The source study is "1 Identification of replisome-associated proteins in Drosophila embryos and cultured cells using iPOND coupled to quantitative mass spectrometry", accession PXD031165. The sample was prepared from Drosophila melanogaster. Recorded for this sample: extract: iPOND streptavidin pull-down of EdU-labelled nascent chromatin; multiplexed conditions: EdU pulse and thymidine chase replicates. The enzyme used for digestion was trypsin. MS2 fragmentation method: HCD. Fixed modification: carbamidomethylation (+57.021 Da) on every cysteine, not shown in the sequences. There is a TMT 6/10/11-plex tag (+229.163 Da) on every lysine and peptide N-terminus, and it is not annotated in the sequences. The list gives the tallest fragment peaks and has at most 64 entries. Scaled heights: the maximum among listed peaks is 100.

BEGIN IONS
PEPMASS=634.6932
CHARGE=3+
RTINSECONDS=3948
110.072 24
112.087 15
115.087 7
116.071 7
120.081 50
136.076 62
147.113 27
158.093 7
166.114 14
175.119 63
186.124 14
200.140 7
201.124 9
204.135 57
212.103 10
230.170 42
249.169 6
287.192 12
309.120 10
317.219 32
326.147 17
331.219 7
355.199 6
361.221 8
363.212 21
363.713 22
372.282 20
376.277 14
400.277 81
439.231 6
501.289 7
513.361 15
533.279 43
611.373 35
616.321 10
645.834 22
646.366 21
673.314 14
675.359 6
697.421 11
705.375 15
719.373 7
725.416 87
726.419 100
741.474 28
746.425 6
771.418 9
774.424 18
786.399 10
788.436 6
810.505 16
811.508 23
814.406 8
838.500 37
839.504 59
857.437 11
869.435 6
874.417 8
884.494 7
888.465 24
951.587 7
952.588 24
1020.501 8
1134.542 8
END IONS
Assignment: SSELQNIILTNERR (99%)
PTMs: only the fixed ones
Formula: C77[13C]4H141N24[15N]O27
Theoretical neutral mass: 1901.0533 Da
Mass error: +2.3 ppm
Share of listed intensity explained: 21%
Bond coverage: 8 of 13
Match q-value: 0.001
Neutral mass: 1901.058 Da
Residues the ladder does not order: S1-E3, T10-E12
Marked peaks:
y(1) 175.119
y(2) 331.219
y(2)(2+) 166.114
y(5) 675.359
y(6) 788.436
b(3) 533.279
b(4) 646.366
b(5) 774.424
b(6) 888.465
y(1)-NH3 158.093
y(6)-NH3 771.418
y(7)-NH3 884.494
a(5) 746.425
immonium R-NH3 112.087
whole tag 230.170